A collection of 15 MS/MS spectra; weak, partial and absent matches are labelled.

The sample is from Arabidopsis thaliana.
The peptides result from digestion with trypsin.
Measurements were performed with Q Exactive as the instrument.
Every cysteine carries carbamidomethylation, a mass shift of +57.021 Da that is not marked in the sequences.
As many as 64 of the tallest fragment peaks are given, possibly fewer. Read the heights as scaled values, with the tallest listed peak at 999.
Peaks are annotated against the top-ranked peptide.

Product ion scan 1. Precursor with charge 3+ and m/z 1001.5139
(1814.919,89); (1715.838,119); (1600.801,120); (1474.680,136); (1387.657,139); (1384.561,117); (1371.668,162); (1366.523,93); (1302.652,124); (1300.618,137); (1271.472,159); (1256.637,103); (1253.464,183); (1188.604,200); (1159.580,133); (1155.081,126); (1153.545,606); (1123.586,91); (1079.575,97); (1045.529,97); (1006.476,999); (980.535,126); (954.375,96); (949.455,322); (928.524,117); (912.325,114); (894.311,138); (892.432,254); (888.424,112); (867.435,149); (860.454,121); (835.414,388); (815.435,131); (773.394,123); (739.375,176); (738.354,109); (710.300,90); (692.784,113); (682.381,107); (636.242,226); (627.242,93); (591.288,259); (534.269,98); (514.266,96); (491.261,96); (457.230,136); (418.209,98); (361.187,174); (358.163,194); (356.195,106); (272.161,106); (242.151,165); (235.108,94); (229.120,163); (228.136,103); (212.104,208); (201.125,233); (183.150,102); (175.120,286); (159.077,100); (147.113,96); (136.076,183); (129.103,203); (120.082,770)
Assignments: 175.120 = y1 | 491.261 = y4 | 739.375 = y6 | 867.435 = y7 | 980.535 = y8 | 1256.637 = y10 | 1371.668 = y11 | 1600.801 = y13 | 1715.838 = y14 | 1814.919 = y15 | 1188.604 = y20++ | 159.077 = b2 | 272.161 = b3 | 514.266 = b5 | 361.187 = y6-H2O++ | 1123.586 = b20-H2O++ | 356.195 = internal LQN | 120.082 = immonium F
Best candidate: SALQNIFAETIVDTKDEFLQTFSTQR (prob. 99%)

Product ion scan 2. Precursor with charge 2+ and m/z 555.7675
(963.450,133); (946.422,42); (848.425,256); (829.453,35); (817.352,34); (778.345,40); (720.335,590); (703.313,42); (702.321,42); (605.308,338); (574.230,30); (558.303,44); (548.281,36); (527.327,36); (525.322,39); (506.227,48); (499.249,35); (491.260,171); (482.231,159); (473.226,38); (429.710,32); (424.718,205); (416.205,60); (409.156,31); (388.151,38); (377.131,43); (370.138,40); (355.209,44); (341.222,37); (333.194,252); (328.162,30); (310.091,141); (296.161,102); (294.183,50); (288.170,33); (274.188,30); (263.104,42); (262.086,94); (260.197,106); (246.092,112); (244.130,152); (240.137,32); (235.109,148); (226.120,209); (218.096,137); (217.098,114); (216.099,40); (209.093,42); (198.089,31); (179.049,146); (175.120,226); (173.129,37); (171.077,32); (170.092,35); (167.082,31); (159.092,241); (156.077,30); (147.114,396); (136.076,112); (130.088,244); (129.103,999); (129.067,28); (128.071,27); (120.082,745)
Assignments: 147.114 = y1 | 333.194 = y2 | 548.281 = y4 | 605.308 = y5 | 720.335 = y6 | 848.425 = y7 | 424.718 = y7++ | 963.450 = y8 | 482.231 = y8++ | 263.104 = b2 | 506.227 = b4 | 778.345 = b7 | 129.103 = y1-H2O | 130.088 = y1-NH3 | 702.321 = y6-H2O | 703.313 = y6-NH3 | 416.205 = y7-NH3++ | 473.226 = y8-H2O++ | 946.422 = b8-H2O | 235.109 = a2 | 198.089 = internal SQ-H2O | 216.099 = internal SQ | 244.130 = internal DK | 388.151 = internal DGSQ | 120.082 = immonium F | 159.092 = immonium W
Best candidate: FDKDGSQWK (prob. 99%)

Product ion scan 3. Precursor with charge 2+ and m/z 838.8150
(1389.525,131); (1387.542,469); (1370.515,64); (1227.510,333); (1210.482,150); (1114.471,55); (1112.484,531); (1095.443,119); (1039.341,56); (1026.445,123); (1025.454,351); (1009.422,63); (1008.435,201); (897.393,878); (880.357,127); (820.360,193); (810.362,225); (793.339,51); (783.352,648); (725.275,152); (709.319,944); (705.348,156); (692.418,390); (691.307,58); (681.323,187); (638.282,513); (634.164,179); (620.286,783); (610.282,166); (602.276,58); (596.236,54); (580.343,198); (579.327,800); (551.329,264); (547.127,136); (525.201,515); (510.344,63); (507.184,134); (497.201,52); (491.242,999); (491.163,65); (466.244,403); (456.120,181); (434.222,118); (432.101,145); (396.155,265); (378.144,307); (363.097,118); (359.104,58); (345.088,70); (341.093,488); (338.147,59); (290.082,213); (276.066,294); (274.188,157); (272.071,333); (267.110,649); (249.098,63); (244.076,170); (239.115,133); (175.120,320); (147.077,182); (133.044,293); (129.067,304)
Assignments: 175.120 = y1 | 274.188 = y2 | 434.222 = y3 | 491.242 = y4 | 620.286 = y5 | 783.352 = y6 | 897.393 = y7 | 1025.454 = y8 | 1112.484 = y9 | 1227.510 = y10 | 1387.542 = y11 | 290.082 = b2 | 602.276 = y5-H2O | 1008.435 = y8-NH3 | 1210.482 = y10-NH3 | 1370.515 = y11-NH3 | 272.071 = b2-H2O | 432.101 = b3-H2O | 547.127 = b4-H2O | 634.164 = b5-H2O | 276.066 = internal CD | 345.088 = internal CDS-H2O | 363.097 = internal CDS | 133.044 = immonium C(cam)
Best candidate: ECCDSQNYEGCVR (prob. 99%)

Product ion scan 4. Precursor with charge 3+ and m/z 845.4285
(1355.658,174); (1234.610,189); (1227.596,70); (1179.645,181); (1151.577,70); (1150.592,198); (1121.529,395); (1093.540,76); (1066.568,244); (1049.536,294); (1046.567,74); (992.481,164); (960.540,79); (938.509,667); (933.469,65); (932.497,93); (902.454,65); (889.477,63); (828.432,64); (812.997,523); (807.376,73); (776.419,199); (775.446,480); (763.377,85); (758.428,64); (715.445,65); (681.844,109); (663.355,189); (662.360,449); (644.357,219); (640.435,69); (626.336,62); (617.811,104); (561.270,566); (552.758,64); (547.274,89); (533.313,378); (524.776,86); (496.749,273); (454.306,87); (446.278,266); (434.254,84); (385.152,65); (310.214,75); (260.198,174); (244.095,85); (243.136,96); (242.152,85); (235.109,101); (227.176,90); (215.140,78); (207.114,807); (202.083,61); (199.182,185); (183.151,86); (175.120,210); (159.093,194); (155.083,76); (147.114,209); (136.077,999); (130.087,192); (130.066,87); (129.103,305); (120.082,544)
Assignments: 147.114 = y1 | 260.198 = y2 | 446.278 = y3 | 533.313 = y4 | 662.360 = y5 | 775.446 = y6 | 938.509 = y7 | 1066.568 = y8 | 1179.645 = y9 | 1150.592 = y20++ | 235.109 = b2 | 1355.658 = b13 | 129.103 = y1-H2O | 130.087 = y1-NH3 | 644.357 = y5-H2O | 758.428 = y6-NH3 | 1049.536 = y8-NH3 | 524.776 = y8-H2O++ | 1093.540 = y19-NH3++ | 992.481 = b18-H2O++ | 207.114 = a2 | 155.083 = internal PG | 202.083 = internal SN | 215.140 = internal EL-CO | 242.152 = internal LQ | 243.136 = internal EL | 244.095 = internal NE | 136.077 = immonium Y | 159.093 = immonium W
Best candidate: AYPGLGHSISNEELQYLESWLK (prob. 90%)

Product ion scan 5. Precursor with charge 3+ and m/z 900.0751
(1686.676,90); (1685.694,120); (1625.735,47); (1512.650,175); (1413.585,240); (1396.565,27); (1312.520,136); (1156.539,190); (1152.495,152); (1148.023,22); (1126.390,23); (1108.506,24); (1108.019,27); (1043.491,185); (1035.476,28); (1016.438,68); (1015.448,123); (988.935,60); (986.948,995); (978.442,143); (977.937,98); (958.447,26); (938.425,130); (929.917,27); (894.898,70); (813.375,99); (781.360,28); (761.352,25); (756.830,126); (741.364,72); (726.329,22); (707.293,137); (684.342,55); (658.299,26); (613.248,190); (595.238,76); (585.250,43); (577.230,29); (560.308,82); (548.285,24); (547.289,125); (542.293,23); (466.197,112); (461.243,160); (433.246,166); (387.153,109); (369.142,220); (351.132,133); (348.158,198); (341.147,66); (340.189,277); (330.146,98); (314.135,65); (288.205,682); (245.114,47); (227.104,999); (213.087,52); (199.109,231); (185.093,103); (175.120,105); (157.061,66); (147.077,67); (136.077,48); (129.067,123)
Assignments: 175.120 = y1 | 288.205 = y2 | 547.289 = y5 | 684.342 = y6 | 741.364 = y7 | 1015.448 = y9 | 1152.495 = y10 | 1312.520 = y11 | 1413.585 = y12 | 707.293 = y12++ | 1512.650 = y13 | 756.830 = y13++ | 1625.735 = y14 | 813.375 = y14++ | 894.898 = y15++ | 938.425 = y16++ | 986.948 = y17++ | 1043.491 = y18++ | 1108.019 = y19++ | 1156.539 = y20++ | 213.087 = b2 | 387.153 = b4 | 613.248 = b6 | 726.329 = b7 | 1396.565 = y12-NH3 | 929.917 = y16-NH3++ | 977.937 = y17-H2O++ | 978.442 = y17-NH3++ | 1148.023 = y20-NH3++ | 369.142 = b4-H2O | 466.197 = b5-H2O | 595.238 = b6-H2O | 185.093 = a2 | 199.109 = internal PE-CO | 227.104 = internal PE | 314.135 = internal SPE | 330.146 = internal PSY-H2O | 340.189 = internal PEL | 348.158 = internal PSY | 461.243 = internal LPSY | 560.308 = internal PSYIV | 136.077 = immonium Y
Best candidate: (-17.03)-QTSSPELPSYIVTCHNCGHGSDLR (prob. 99%)

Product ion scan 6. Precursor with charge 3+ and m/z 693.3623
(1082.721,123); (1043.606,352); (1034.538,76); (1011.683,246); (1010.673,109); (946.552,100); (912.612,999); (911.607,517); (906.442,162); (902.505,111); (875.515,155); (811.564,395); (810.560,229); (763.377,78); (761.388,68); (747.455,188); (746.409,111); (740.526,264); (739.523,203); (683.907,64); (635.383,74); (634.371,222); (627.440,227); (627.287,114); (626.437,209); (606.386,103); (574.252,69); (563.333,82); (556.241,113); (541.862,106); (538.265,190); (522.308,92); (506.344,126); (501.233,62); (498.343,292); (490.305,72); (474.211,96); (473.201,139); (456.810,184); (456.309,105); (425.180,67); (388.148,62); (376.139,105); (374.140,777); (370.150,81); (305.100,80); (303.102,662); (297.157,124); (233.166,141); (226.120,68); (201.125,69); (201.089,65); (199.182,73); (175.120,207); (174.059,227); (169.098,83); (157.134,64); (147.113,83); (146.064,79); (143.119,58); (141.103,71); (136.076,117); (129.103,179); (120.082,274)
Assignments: 147.113 = y1 | 746.409 = y7 | 906.442 = y8 | 761.388 = b8 | 129.103 = y1-H2O | 233.166 = a2 | 120.082 = immonium F
Best candidate: FISGGADIIAGAVCGSENLVK (prob. 60%); another sequence or form (prob. 40%)

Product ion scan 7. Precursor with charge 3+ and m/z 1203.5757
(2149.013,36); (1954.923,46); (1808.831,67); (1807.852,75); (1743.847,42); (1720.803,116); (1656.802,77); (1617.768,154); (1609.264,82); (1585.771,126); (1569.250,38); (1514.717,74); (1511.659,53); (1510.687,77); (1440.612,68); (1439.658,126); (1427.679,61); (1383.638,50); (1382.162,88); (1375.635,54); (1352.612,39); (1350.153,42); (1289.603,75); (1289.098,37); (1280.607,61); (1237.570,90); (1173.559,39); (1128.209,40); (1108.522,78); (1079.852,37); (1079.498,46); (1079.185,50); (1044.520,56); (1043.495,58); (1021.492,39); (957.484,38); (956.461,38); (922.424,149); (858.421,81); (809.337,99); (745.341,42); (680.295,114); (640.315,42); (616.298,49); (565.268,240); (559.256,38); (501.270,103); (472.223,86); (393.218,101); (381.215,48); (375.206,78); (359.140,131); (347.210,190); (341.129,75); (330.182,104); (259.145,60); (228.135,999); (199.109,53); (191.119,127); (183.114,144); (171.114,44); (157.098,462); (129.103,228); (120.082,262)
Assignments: 393.218 = y3 | 565.268 = y5 | 680.295 = y6 | 809.337 = y7 | 922.424 = y8 | 1021.492 = y9 | 1108.522 = y10 | 1237.570 = y11 | 1352.612 = y12 | 1510.687 = y14 | 1720.803 = y16 | 1807.852 = y17 | 1954.923 = y18 | 2149.013 = y20 | 1289.098 = y24++ | 1382.162 = y26++ | 1569.250 = y29++ | 1617.768 = y30++ | 157.098 = b2 | 228.135 = b3 | 375.206 = b4 | 501.270 = y5-CH4SO | 616.298 = y6-CH4SO | 745.341 = y7-CH4SO | 858.421 = y8-CH4SO | 1044.520 = y10-CH4SO | 1375.635 = y13-CH4SO | 1656.802 = y16-CH4SO | 1743.847 = y17-CH4SO | 1280.607 = y24-NH3++ | 1350.153 = y26-CH4SO++ | 1609.264 = y30-NH3++ | 129.103 = a2 | 347.210 = a4 | 171.114 = internal VA | 199.109 = internal PT | 341.129 = internal PTC-H2O | 359.140 = internal PTC | 472.223 = internal PTCI | 559.256 = internal PTCIS | 120.082 = immonium F | 1289.603 = y24++ 13C
Best candidate: GVAFPTCISVNNTVGHFSPLASDESVLEDGDM(+15.99)VK (prob. 99%)

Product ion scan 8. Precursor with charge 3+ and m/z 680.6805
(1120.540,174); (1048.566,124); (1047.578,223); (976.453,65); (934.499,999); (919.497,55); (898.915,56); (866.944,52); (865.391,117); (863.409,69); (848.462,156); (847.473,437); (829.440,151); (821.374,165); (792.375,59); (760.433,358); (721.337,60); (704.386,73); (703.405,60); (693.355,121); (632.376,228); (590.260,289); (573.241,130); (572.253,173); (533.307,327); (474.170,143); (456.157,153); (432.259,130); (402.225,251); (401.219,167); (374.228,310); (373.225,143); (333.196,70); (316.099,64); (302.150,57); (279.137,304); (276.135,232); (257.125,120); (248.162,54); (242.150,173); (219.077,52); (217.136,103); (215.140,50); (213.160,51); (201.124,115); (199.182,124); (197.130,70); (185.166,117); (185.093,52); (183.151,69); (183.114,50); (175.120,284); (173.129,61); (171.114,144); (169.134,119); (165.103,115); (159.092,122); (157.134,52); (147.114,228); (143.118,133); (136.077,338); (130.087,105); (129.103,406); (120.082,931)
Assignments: 175.120 = y1 | 432.259 = y4 | 533.307 = y5 | 632.376 = y6 | 703.405 = y7 | 760.433 = y8 | 847.473 = y9 | 934.499 = y10 | 1047.578 = y11 | 590.260 = b6 | 865.391 = b8 | 316.099 = b3-NH3 | 474.170 = b5-NH3 | 572.253 = b6-H2O | 573.241 = b6-NH3 | 143.118 = internal AV-CO | 171.114 = internal AV | 173.129 = internal LS-CO | 183.114 = internal LS-H2O | 201.124 = internal LS | 242.150 = internal QL | 257.125 = internal QQ | 276.135 = internal FQ | 120.082 = immonium F
Best candidate: QGM(+15.99)SAVFQQLSSGAVTSGLR (prob. 99%)

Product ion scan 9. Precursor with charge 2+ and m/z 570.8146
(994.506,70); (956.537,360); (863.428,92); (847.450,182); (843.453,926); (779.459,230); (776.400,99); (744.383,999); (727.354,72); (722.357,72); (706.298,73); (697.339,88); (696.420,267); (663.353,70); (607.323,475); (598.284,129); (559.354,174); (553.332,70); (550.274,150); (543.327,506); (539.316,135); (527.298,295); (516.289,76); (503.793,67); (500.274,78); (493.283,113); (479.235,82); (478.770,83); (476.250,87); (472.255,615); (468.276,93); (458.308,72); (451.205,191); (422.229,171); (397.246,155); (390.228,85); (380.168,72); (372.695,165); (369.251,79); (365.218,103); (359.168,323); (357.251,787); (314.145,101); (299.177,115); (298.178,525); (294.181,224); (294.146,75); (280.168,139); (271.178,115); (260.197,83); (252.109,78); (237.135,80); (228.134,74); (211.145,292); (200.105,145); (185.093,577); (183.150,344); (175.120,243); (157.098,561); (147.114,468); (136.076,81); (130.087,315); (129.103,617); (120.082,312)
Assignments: 147.114 = y1 | 294.181 = y2 | 365.218 = y3 | 493.283 = y4 | 607.323 = y5 | 744.383 = y6 | 372.695 = y6++ | 843.453 = y7 | 422.229 = y7++ | 956.537 = y8 | 478.770 = y8++ | 527.298 = y9++ | 185.093 = b2 | 298.178 = b3 | 397.246 = b4 | 776.400 = b7 | 847.450 = b8 | 994.506 = b9 | 129.103 = y1-H2O | 130.087 = y1-NH3 | 476.250 = y4-NH3 | 727.354 = y6-NH3 | 280.168 = b3-H2O | 516.289 = b5-H2O | 157.098 = a2 | 369.251 = a4 | 183.150 = internal PI-CO | 200.105 = internal QA | 211.145 = internal PI | 237.135 = internal VH | 252.109 = internal HN | 314.145 = internal NQA | 380.168 = internal HNQ | 451.205 = internal HNQA | 479.235 = internal VHNQ | 120.082 = immonium F
Best candidate: SPIVHNQAFK (prob. 99%)

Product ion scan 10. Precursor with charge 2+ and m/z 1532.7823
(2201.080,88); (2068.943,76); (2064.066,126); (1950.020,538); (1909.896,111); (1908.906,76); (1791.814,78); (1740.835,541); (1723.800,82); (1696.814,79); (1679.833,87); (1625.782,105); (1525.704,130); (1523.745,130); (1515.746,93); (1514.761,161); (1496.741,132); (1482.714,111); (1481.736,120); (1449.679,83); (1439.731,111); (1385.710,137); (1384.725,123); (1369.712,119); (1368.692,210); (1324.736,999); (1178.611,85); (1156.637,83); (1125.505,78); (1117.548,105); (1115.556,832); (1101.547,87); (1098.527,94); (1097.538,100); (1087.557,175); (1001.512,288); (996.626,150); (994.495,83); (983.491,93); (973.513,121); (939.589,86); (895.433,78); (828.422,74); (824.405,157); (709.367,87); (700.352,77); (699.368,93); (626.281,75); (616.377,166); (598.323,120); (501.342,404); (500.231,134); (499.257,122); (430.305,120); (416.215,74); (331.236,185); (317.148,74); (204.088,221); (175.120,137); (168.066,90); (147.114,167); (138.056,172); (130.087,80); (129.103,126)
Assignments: 147.114 = y1 | 331.236 = y3 | 430.305 = y4 | 501.342 = y5 | 616.377 = y6 | 939.589 = y9 | 996.626 = y10 | 1156.637 = y11 | 1324.736 = y13 | 1439.731 = y14 | 1950.020 = y19 | 2064.066 = y20 | 2201.080 = y21 | 317.148 = b3 | 416.215 = b4 | 1001.512 = b9 | 1115.556 = b10 | 1368.692 = b13 | 1496.741 = b14 | 1625.782 = b15 | 1740.835 = b16 | 1908.906 = b18 | 2068.943 = b19 | 129.103 = y1-H2O | 130.087 = y1-NH3 | 1679.833 = y16-NH3 | 499.257 = b5-H2O | 500.231 = b5-NH3 | 598.323 = b6-H2O | 699.368 = b7-H2O | 700.352 = b7-NH3 | 983.491 = b9-H2O | 1097.538 = b10-H2O | 1098.527 = b10-NH3 | 1723.800 = b16-NH3 | 973.513 = a9 | 1087.557 = a10 | 1523.745 = parent-H2O++ | 626.281 = internal PGVQED | 1909.896 = b18 13C
Best candidate: TSQVTVTFHNPGVQEDPACGPLLDAVAIK (prob. 99%)

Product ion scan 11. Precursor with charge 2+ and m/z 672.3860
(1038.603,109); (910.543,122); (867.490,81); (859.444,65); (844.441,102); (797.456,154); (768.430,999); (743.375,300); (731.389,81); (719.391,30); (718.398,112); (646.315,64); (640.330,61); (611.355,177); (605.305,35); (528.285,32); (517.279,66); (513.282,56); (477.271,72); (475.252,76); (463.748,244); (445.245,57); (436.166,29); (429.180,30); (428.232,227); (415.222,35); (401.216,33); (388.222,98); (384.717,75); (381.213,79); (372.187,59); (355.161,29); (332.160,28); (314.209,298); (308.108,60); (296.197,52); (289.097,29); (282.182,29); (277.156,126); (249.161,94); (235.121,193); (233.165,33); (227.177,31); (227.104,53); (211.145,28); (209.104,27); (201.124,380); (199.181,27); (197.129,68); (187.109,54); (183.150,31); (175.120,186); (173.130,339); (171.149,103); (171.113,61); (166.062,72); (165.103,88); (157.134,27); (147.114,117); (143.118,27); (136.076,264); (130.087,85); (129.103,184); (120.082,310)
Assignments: 147.114 = y1 | 388.222 = y4 | 475.252 = y5 | 768.430 = y8 | 384.717 = y8++ | 867.490 = y9 | 201.124 = b2 | 314.209 = b3 | 477.271 = b4 | 129.103 = y1-H2O | 130.087 = y1-NH3 | 187.109 = y2-NH3 | 296.197 = b3-H2O | 173.130 = a2 | 197.129 = internal VP | 199.181 = internal IL-CO | 227.177 = internal IL | 249.161 = internal LY-CO | 277.156 = internal LY | 381.213 = internal PPVS | 136.076 = immonium Y
Best candidate: SILYVPPVSPSGK (prob. 99%)

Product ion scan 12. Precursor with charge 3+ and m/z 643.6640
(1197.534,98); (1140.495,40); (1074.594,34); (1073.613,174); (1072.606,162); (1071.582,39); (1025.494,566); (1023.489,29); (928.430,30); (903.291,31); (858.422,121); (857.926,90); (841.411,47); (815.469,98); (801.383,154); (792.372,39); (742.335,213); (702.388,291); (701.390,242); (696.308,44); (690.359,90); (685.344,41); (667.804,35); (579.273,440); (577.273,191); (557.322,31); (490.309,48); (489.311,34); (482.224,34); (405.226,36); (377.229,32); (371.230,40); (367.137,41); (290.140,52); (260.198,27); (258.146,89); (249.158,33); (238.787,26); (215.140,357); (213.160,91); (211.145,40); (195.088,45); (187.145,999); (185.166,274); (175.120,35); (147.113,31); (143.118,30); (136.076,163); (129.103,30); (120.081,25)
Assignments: 175.120 = y1 | 482.224 = y3 | 579.273 = y4 | 290.140 = y4++ | 742.335 = y5 | 841.411 = y6 | 928.430 = y7 | 1025.494 = y8 | 1197.534 = y10 | 667.804 = y11++ | 696.308 = y12++ | 801.383 = y14++ | 857.926 = y15++ | 215.140 = b2 | 792.372 = y14-H2O++ | 187.145 = a2 | 195.088 = internal GH | 211.145 = internal LP | 367.137 = internal GHGD | 405.226 = internal PLGH | 577.273 = internal PLGHGD | 120.081 = immonium F | 136.076 = immonium Y | 858.422 = y15++ 13C
Best candidate: TILPLGHGDPSVYPCFR (prob. 99%)

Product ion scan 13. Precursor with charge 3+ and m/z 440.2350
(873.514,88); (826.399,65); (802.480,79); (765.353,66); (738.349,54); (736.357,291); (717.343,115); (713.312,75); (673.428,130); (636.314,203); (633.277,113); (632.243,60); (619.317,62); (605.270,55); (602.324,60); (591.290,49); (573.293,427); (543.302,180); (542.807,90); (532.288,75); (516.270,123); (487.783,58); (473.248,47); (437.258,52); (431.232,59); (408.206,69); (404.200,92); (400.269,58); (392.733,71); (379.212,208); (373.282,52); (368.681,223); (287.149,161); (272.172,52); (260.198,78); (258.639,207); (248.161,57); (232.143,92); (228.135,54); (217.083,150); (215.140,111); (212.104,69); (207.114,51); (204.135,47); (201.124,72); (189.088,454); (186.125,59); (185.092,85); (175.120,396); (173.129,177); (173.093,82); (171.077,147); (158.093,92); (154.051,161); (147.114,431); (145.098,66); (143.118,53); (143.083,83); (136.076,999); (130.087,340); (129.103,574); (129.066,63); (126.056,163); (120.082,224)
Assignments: 147.114 = y1 | 260.198 = y2 | 373.282 = y3 | 673.428 = y6 | 802.480 = y7 | 873.514 = y8 | 437.258 = y8++ | 487.783 = y9++ | 217.083 = b2 | 129.103 = y1-H2O | 130.087 = y1-NH3 | 392.733 = y7-H2O++ | 542.807 = y10-H2O++ | 543.302 = y10-NH3++ | 189.088 = a2
Best candidate: SEQTAEGKDIIK (prob. 99%)

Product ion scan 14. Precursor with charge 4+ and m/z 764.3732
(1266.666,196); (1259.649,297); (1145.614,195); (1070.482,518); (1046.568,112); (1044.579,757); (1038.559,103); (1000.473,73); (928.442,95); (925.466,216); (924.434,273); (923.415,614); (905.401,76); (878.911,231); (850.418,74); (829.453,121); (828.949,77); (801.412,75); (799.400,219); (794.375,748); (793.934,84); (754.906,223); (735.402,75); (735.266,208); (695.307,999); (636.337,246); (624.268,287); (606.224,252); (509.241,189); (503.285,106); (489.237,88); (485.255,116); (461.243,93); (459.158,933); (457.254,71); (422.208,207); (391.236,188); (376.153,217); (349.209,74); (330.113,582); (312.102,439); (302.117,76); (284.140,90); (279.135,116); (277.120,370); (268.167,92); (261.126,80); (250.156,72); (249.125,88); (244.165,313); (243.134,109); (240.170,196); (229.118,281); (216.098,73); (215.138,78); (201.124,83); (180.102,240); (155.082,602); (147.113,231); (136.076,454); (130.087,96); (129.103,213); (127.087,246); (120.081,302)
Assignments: 147.113 = y1 | 422.208 = y3 | 636.337 = y5 | 799.400 = y6 | 928.442 = y7 | 485.255 = b4 | 850.418 = b14++ | 878.911 = b15++ | 129.103 = y1-H2O | 130.087 = y1-NH3 | 735.402 = y6-CH4SO | 457.254 = a4 | 120.081 = immonium F | 136.076 = immonium Y
Best candidate: IFSHPDVAKEEPWYGIEQEYTLM(+15.99)QK (prob. 90%)

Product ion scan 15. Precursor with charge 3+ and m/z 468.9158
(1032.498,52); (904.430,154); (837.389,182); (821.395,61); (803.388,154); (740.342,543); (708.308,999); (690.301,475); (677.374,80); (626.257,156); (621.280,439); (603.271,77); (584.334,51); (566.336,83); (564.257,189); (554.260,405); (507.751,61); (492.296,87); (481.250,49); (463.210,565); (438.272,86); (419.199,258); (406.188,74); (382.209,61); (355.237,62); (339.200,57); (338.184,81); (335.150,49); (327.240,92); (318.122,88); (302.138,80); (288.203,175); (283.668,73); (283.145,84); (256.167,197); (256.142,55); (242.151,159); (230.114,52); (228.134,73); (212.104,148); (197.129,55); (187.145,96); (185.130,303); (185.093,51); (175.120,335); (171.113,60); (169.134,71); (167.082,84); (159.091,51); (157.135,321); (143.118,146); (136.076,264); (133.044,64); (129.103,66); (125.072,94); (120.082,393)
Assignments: 175.120 = y1 | 335.150 = y2 | 406.188 = y3 | 463.210 = y4 | 564.257 = y5 | 621.280 = y6 | 708.308 = y7 | 821.395 = y8 | 185.130 = b2 | 256.167 = b3 | 355.237 = b4 | 584.334 = b6 | 318.122 = y2-NH3 | 603.271 = y6-H2O | 302.138 = y6-H2O++ | 690.301 = y7-H2O | 803.388 = y8-H2O | 904.430 = y9-H2O | 1032.498 = y10-H2O | 566.336 = b6-H2O | 157.135 = a2 | 327.240 = a4 | 143.118 = internal AV-CO | 171.113 = internal AV | 212.104 = internal QT-H2O | 228.134 = internal VQ | 230.114 = internal QT | 242.151 = internal AAV | 133.044 = immonium C(cam)
Best candidate: IAAVQTLSGTGACR (prob. 99%)